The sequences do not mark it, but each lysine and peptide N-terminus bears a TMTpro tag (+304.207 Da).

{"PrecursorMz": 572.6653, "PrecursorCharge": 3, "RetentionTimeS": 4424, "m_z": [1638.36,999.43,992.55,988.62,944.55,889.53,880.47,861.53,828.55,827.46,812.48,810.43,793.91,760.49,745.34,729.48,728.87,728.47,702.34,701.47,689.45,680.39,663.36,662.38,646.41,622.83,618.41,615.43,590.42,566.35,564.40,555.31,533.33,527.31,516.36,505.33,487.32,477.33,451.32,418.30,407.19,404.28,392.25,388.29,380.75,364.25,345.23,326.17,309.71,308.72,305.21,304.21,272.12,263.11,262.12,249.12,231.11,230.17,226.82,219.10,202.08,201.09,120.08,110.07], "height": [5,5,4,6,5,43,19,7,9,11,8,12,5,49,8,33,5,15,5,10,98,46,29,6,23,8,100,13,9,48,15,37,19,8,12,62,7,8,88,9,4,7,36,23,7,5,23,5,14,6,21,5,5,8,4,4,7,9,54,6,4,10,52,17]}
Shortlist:
- SILAAEFNDK [0.99]
Modifications: only the fixed ones
Elemental formula: C65[13C]14H128N14[15N]4O23
Explained intensity: 61%
Backbone bonds with an ion: 9 of 9
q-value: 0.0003
Species: Bdellovibrio bacteriovorus
Residues the ladder does not order: none
Explained peaks: 451.32 [y1] | 566.35 [y2] | 680.39 [y3] | 827.46 [y4] | 392.25 [b1] | 505.33 [b2] | 618.41 [b3] | 689.45 [b4] | 760.49 [b5] | 889.53 [b6] | 662.38 [y3-H2O] | 663.36 [y3-NH3] | 810.43 [y4-NH3] | 487.32 [b2-H2O] | 364.25 [a1] | 477.33 [a2] | 590.42 [a3] | 861.53 [a6] | 201.09 [int(AE)] | 262.12 [int(FN)] | 272.12 [int(AAE)] | 120.08 [immonium F] | 305.21 [cleaved tag]

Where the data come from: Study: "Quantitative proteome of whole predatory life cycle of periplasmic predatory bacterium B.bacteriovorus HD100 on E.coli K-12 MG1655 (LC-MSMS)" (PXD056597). Taxonomy: Bdellovibrio bacteriovorus HD100. Sample conditions: strain: HD100 and K-12 MG1655; material: cell pellet; genotype: wild type; medium: Ca/HEPES buffer. Enzymatic digestion was performed using trypsin. Which instrument? Orbitrap Fusion Lumos.